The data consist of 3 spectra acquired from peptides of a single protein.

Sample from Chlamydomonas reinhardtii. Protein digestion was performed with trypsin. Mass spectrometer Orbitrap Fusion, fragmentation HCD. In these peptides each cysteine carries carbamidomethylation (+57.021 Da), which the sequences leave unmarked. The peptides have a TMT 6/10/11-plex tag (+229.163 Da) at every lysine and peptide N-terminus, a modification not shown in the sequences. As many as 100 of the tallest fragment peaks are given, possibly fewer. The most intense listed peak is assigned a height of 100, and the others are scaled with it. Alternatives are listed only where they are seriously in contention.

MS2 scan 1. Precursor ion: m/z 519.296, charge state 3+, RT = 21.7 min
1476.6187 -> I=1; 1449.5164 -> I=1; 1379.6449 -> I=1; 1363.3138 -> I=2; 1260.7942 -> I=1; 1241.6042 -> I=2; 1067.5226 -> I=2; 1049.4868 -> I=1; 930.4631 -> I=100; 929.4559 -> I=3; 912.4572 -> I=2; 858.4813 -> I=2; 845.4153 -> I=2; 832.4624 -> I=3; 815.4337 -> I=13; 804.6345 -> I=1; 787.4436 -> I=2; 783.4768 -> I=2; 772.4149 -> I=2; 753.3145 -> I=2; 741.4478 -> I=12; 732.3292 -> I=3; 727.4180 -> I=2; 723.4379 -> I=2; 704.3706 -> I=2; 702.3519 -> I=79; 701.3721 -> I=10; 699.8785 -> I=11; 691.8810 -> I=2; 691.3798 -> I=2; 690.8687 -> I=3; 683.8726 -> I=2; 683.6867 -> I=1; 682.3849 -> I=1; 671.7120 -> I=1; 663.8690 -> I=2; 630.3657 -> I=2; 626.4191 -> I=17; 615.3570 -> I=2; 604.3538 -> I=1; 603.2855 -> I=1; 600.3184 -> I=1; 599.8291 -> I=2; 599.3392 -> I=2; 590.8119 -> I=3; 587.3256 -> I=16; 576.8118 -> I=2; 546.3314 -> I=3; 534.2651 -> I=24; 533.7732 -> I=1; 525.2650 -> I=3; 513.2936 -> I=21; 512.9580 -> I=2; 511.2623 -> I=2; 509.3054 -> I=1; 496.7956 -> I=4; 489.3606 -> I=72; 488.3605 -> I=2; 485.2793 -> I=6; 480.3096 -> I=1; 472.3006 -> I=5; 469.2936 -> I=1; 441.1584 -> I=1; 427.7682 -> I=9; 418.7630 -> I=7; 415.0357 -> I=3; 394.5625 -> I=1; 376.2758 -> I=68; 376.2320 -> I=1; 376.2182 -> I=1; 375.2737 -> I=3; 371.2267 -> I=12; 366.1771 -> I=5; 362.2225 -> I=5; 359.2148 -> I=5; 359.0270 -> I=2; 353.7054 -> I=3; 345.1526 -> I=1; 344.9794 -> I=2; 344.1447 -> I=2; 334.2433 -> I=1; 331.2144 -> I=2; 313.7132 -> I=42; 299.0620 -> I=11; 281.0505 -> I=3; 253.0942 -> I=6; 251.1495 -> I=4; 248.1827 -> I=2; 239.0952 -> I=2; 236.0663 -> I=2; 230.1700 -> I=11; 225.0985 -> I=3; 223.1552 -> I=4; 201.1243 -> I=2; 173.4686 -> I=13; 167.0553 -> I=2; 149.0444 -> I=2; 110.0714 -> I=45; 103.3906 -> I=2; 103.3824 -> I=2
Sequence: ELDDIDHLK (0.99)
Matched peaks:
- imm(H), 110.0714
- int. HL-CO, 223.1552
- int. DH-CO, 225.0985
- whole tag, 230.1700
- int. HL, 251.1495
- int. DH, 253.0942
- y3++, 313.7132
- a1+, 331.2144
- int. LDD, 344.1447
- b1+, 359.2148
- y4-H2O++, 362.2225
- int. IDH, 366.1771
- y4++, 371.2267
- y1+, 376.2758
- y5-H2O++, 418.7630
- y5++, 427.7682
- b2+, 472.3006
- y6++, 485.2793
- y2+, 489.3606
- precursor-H2O+++, 513.2936
- b7-H2O++, 525.2650
- b7++, 534.2651
- b3+, 587.3256
- b8++, 590.8119
- y8++, 599.3392
- y3+, 626.4191
- b4+, 702.3519
- y4-H2O+, 723.4379
- y4+, 741.4478
- a5+, 787.4436
- b5+, 815.4337
- b6-H2O+, 912.4572
- b6+, 930.4631
- b7+, 1067.5226

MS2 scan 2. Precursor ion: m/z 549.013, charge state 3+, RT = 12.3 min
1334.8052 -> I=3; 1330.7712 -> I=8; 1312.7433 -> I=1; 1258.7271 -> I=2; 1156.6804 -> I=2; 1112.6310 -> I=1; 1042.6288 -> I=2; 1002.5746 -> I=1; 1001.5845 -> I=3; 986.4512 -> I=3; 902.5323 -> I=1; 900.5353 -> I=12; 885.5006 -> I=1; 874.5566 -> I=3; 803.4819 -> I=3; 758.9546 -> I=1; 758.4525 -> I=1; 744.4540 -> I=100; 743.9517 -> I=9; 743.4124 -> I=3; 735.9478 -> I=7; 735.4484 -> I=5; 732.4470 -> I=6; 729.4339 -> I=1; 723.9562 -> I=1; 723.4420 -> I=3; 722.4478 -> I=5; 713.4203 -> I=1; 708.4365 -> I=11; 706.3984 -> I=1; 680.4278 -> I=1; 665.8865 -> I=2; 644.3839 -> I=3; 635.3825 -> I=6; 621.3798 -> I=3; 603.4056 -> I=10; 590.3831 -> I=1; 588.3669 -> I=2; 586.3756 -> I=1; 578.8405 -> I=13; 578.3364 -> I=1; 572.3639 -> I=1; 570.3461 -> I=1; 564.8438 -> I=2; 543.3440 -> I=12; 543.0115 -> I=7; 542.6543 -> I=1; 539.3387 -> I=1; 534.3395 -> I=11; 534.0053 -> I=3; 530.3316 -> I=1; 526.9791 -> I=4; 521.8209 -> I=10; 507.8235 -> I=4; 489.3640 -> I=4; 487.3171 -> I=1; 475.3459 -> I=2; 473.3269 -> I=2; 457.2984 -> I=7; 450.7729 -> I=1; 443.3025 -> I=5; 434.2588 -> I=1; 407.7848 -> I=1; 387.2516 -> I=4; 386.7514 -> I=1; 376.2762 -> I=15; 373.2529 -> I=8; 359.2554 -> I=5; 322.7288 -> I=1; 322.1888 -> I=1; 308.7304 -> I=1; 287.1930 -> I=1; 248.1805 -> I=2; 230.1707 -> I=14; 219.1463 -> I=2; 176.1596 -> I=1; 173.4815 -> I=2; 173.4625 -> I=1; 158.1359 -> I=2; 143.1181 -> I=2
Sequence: GKTPAENIK (0.99)
Matched peaks:
- whole tag, 230.1707
- b1+, 287.1930
- b2++, 322.7288
- b3++, 373.2529
- y1+, 376.2762
- y6++, 450.7729
- b5++, 457.2984
- y2+, 489.3640
- b6++, 521.8209
- precursor-H2O+++, 543.0115
- precursor-NH3+++, 543.3440
- b7++, 578.8405
- y3-NH3+, 586.3756
- y3+, 603.4056
- b8++, 635.3825
- y4+, 732.4470
- y5+, 803.4819
- y6+, 900.5353
- y7+, 1001.5845
- b6+, 1042.6288
- b7+, 1156.6804

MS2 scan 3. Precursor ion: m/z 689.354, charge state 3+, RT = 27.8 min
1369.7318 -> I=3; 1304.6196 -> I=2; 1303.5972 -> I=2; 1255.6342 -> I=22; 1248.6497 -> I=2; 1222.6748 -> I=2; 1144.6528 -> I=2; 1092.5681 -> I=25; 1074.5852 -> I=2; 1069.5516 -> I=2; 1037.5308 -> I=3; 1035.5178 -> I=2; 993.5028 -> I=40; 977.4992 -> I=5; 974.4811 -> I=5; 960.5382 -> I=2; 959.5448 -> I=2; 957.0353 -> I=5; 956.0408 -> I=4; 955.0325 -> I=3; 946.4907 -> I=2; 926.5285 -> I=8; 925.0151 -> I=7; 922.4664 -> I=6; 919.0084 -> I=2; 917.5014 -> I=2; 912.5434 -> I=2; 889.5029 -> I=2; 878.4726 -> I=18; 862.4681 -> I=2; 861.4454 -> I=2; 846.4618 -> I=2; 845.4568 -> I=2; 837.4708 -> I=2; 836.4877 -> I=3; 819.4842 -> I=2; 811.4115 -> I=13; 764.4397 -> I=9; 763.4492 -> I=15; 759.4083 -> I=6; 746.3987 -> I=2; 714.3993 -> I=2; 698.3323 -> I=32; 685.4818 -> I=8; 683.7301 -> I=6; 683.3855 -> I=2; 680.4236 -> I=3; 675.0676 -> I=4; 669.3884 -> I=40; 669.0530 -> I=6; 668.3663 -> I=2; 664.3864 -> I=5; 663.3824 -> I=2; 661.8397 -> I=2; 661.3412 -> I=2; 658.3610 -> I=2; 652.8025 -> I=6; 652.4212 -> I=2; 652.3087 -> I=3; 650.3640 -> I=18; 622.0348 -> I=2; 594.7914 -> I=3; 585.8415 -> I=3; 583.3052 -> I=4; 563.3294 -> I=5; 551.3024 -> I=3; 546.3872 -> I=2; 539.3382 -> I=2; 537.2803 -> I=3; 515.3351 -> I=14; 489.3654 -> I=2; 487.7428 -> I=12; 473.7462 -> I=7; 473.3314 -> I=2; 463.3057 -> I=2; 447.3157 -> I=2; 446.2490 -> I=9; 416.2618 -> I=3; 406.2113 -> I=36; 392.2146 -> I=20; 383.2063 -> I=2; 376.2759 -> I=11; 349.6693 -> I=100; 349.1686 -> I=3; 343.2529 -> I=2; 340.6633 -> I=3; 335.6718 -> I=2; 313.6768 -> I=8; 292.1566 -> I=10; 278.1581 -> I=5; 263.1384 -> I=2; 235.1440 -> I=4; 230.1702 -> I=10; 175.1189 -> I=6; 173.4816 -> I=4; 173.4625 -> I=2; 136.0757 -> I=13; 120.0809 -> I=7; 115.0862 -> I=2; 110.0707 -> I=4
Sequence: TDHDIYVDDISFLQR (0.99)
Matched peaks:
- imm(H), 110.0707
- imm(F), 120.0809
- imm(Y), 136.0757
- y1+, 175.1189
- whole tag, 230.1702
- int. YV-CO, 235.1440
- int. YV, 263.1384
- b3++, 292.1566
- b4-H2O++, 340.6633
- b4++, 349.6693
- b5++, 406.2113
- y3+, 416.2618
- b2+, 446.2490
- b6++, 487.7428
- b7++, 537.2803
- y4+, 563.3294
- b3+, 583.3052
- b8++, 594.7914
- y5+, 650.3640
- b9++, 652.3087
- b4+, 698.3323
- y6+, 763.4492
- b5+, 811.4115
- y7-NH3+, 861.4454
- y7+, 878.4726
- a6+, 946.4907
- b6+, 974.4811
- y8+, 993.5028
- y9+, 1092.5681
- y10+, 1255.6342
- b9+, 1303.5972

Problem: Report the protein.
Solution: DNA-directed RNA polymerase subunit beta N-terminal section (rpoB1, Q8HTL6).

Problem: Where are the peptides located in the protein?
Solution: TDHDIYVDDISFLQR (43-57), GKTPAENIK (408-416), ELDDIDHLK (495-503).

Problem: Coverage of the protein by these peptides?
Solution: Of 822 residues, they cover 33 (4%).